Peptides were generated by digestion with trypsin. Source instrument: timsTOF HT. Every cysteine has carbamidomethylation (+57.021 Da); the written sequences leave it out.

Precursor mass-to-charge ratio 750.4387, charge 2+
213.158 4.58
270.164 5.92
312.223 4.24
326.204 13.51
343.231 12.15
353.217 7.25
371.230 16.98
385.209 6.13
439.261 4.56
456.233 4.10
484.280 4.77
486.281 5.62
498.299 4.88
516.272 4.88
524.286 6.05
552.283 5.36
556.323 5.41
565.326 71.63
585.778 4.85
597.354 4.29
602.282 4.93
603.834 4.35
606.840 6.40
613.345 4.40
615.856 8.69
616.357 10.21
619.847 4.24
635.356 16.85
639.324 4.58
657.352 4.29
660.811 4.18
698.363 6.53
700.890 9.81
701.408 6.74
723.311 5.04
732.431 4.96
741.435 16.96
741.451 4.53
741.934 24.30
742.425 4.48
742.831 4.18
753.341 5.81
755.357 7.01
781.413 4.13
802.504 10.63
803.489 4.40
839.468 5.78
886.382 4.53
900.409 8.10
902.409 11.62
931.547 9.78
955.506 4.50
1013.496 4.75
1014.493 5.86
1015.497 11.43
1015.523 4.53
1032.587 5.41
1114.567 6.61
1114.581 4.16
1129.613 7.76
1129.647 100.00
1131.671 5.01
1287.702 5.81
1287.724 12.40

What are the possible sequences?
  VLGTPTEGSLLTLAK [99%]

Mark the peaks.
| m/z | ion |
|---|---|
| 802.50 | y8 |
| 931.55 | y9 |
| 1032.59 | y10 |
| 1129.65 | y11 |
| 565.33 | y11^2 |
| 615.86 | y12^2 |
| 1287.72 | y13 |
| 700.89 | y14^2 |
| 213.16 | b2 |
| 371.23 | b4 |
| 698.36 | b7 |
| 955.51 | b10 |
| 556.32 | y11-H2O^2 |
| 606.84 | y12-H2O^2 |
| 635.36 | y13-H2O^2 |
| 353.22 | b4-H2O |
| 343.23 | a4 |
| 741.44 | parent-H2O^2 |
| 741.93 | parent-NH3^2 |
| 616.36 | y12^2+i |

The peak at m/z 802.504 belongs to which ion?
For m/z 802.504, the assignment is y8: the last 8 residues (GSLLTLAK), charge 1+.